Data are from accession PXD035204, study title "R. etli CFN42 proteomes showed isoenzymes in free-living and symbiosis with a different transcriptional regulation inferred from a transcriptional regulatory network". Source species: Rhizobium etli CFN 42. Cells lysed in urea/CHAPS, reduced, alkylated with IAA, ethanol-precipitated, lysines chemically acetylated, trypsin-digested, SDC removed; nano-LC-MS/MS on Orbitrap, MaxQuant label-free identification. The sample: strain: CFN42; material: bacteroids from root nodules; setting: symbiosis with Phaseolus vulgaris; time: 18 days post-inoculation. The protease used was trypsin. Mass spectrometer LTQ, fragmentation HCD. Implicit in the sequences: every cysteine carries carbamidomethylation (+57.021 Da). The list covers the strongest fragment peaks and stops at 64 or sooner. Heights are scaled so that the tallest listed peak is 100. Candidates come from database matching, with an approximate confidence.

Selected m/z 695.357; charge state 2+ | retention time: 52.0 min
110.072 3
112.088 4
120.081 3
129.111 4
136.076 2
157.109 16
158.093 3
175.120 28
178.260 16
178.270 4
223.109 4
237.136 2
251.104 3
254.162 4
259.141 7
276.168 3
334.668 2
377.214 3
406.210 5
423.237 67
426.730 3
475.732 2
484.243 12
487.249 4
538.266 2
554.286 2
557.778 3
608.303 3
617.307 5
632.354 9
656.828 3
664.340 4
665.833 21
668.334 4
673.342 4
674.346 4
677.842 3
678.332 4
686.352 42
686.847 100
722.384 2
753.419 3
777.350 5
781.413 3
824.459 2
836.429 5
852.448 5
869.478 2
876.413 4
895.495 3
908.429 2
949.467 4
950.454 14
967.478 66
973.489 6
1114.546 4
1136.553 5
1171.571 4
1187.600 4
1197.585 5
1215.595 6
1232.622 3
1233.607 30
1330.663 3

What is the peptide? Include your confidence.
RPYHNIADFTR - 0.99

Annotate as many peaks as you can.
110.072: immonium H
112.088: immonium R-NH3
120.081: immonium F
136.076: immonium Y
157.109: y1-H2O
158.093: y1-NH3
175.120: y1
237.136: b2-NH3
254.162: b2
259.141: y2-NH3
276.168: y2
334.668: b5++
406.210: y3-NH3
423.237: y3
426.730: b7++
475.732: b8-NH3++
484.243: b8++
487.249: y8++
538.266: y4
554.286: b4
557.778: b9++
608.303: b10++
617.307: y10++
668.334: b5
686.352: precursor-H2O++
686.847: precursor-NH3++
722.384: y6
753.419: a6
781.413: b6
824.459: a7
836.429: y7
852.448: b7
949.467: b8-H2O
950.454: b8-NH3
967.478: b8
973.489: y8
1114.546: b9
1136.553: y9
1187.600: a10
1197.585: b10-H2O
1215.595: b10
1233.607: y10

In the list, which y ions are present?
y1, y2, y3, y4, y6, y7, y8, y9 and y10.

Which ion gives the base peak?
The peak at m/z 686.847 comes from precursor-NH3++, that is, the whole peptide after loss of ammonia.